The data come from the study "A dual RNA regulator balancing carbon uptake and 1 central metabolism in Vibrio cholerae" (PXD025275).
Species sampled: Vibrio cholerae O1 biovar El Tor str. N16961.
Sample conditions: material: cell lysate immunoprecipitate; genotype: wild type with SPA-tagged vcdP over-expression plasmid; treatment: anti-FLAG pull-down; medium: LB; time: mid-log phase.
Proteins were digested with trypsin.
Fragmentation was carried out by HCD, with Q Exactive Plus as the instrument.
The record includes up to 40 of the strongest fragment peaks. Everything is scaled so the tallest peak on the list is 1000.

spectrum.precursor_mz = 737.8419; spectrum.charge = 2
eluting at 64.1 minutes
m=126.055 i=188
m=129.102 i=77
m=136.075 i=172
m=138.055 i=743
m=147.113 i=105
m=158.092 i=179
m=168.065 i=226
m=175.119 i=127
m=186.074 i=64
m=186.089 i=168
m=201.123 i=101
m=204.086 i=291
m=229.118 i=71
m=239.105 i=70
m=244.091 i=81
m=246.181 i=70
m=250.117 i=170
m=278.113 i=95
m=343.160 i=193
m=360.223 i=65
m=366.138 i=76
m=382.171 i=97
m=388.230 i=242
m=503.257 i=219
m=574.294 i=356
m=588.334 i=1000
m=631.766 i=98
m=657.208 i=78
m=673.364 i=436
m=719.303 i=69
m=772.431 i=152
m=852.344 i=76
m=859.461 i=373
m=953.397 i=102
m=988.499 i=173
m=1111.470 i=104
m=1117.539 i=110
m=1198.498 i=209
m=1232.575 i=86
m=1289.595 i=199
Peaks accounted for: 673.364 is y6 | 859.461 is y8 | 574.294 is y5 | 388.230 is y3 | 503.257 is y4 | 1289.595 is y12 | 158.092 is a2 | 988.499 is y9 | 186.089 is b2 | 772.431 is y7 | 175.119 is y1 | 1117.539 is y10 | 1232.575 is y11 | 244.091 is internal AGD
Ranked matches:
* NAGDEESVVAN(deam)NVR, probability 98%
PTMs: deamidation on N11 | Formula: C58H95N19O26 | Backbone bonds with an ion: 11 of 13 | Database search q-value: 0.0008 | Source protein: Chaperonin GroEL 1 (groEL1, Q9KNR7) | Protein's organism: Vibrio cholerae | Precursor neutral mass: 1473.669 Da